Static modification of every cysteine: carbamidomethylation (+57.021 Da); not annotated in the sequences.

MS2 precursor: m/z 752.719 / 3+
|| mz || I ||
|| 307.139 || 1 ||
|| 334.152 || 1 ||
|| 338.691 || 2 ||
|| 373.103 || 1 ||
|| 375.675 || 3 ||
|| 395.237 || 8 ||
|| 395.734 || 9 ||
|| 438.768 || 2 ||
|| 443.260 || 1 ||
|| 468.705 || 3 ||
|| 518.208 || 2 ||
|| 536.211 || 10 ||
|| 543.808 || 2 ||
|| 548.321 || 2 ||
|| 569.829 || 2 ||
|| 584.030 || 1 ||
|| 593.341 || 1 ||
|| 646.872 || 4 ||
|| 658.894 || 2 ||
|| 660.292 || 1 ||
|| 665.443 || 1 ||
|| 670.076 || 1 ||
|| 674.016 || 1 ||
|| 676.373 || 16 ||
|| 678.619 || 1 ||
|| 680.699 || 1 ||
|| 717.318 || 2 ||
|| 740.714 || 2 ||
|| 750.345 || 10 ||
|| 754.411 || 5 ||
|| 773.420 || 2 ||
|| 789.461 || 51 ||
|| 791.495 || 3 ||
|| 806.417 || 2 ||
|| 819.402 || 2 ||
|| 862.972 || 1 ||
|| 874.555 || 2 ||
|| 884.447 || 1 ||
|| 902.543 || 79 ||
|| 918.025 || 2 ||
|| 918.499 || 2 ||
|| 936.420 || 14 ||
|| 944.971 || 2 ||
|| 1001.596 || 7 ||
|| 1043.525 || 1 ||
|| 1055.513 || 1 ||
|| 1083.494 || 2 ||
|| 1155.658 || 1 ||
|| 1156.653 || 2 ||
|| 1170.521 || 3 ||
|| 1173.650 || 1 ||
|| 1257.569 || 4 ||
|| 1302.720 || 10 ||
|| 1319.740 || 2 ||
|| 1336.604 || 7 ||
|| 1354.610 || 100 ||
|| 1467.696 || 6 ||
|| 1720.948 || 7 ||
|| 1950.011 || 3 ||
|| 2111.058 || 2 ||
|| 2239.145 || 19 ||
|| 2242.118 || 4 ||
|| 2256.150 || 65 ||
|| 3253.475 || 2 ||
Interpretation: THLPVQLLPSSFWK[hydroxyisobutyryl]NDCK
Chance of being right: 0.90
Mods: hydroxyisobutyrylation on K14
Formula: C103H158N26O29S
Monoisotopic mass: 2255.1409 Da
Intensity explained: 81%
Backbone bonds with an ion: 12 of 17
Protein match: Sulfotransferase 1 family member D1 (Sult1d1, Q3UZZ6)
Protein's organism: Mus musculus
Stretches of unproven order: T1-V5, N15-D16
Peak assignments:
307.139: y2 +CK
536.211: y4 +ND
750.345: y5 +K[hydroxyisobutyryl]
375.675: y5 2+
936.420: y6 +W
1083.494: y7 +F
1170.521: y8 +S
1257.569: y9 +S
1354.610: y10 +P
1467.696: y11 +L
548.321: b5
676.373: b6 +Q
338.691: b6 2+
789.461: b7 +L
395.237: b7 2+
902.543: b8 +L
543.808: b10 2+ +PS
1173.650: b11 +S
1720.948: b14 +FWK[hydroxyisobutyryl]
1950.011: b16 +ND
1055.513: b17 2+ +C
518.208: y4-H2O
1336.604: y10-H2O
443.260: b8-NH3 2+
1155.658: b11-H2O
1156.653: b11-NH3
1302.720: b12-H2O
2256.150: precursor
334.152: internal FW
819.402: internal PSSFWK[hydroxyisobutyryl]

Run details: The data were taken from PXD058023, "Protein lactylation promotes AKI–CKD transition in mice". Organism(s): Mus musculus. Conditions of this sample: material: kidney. Protein digestion was performed with trypsin. MS instrument: timsTOF Pro. Fragments with a clear isotope pattern were recalculated as singly charged ions.